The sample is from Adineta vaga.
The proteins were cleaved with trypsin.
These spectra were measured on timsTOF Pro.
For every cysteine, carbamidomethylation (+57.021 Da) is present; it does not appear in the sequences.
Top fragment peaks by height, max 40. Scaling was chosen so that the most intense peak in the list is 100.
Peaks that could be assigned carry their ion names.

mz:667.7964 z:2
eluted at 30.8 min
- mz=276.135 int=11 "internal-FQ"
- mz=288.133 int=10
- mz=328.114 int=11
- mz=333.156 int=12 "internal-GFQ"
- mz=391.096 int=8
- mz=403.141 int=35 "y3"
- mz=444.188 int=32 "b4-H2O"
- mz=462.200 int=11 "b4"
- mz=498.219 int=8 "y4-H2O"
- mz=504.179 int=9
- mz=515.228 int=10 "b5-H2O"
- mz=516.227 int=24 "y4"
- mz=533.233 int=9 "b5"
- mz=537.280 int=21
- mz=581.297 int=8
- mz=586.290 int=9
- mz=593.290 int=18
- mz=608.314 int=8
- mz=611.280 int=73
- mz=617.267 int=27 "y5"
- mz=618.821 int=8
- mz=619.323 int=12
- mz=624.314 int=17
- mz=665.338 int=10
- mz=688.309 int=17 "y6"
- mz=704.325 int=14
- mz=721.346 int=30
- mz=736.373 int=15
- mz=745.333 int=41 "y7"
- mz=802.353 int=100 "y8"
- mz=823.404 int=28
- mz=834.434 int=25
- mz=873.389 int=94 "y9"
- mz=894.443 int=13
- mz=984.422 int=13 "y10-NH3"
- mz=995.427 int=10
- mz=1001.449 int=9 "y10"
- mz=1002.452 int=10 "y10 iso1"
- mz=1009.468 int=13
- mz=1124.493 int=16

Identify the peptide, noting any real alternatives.
#1 EGFQAGGATLHSC 99%

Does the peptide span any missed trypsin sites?
None were missed.

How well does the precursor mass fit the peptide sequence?
We calculate m/z 667.7933, so the error is +4.6 ppm.

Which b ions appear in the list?
b4 and b5.

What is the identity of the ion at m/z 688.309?
m/z 688.309 is labelled y6, which refers to the last 6 residues (ATLHSC), charge 1+.